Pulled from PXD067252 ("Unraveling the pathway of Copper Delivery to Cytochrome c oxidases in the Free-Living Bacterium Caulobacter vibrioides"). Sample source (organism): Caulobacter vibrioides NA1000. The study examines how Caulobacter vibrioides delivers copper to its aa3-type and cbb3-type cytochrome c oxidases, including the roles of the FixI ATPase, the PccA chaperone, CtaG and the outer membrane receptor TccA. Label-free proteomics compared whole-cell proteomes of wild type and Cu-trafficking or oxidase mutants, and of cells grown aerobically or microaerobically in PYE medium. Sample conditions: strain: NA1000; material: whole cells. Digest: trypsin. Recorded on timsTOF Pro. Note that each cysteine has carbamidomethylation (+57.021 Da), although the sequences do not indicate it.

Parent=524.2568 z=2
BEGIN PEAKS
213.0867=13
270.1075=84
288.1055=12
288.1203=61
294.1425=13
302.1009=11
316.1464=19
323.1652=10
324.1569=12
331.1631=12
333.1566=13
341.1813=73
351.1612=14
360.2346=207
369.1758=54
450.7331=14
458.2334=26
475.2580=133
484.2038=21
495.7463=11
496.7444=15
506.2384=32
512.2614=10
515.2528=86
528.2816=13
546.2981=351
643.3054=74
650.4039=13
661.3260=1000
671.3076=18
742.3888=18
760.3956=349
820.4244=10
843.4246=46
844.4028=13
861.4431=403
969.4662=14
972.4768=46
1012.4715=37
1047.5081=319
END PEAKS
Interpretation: GETVDADGKR [99%]
Calculated monoisotopic mass: 1046.4993 Da
Intensity explained: 88%
Bond coverage: 7 of 9
Protein: Probable glycine dehydrogenase (decarboxylating) subunit 1 (gcvPA, B8H4V4)
Position in protein: 294-303
Protein's organism: Caulobacter vibrioides
Observed mass: 1046.499 Da
Order not shown by the fragments: G8-R10
Marked peaks: 360.23 = y3, 475.26 = y4, 546.30 = y5, 661.33 = y6, 331.16 = y6^2, 760.40 = y7, 861.44 = y8, 495.75 = y9^2, 288.12 = b3, 458.23 = y4-NH3, 528.28 = y5-H2O, 742.39 = y7-H2O, 843.42 = y8-H2O, 972.48 = y9-H2O, 270.11 = b3-H2O, 369.18 = b4-H2O, 484.20 = b5-H2O, 515.25 = prec-H2O^2, 1047.51 = prec, 302.10 = internal-DAD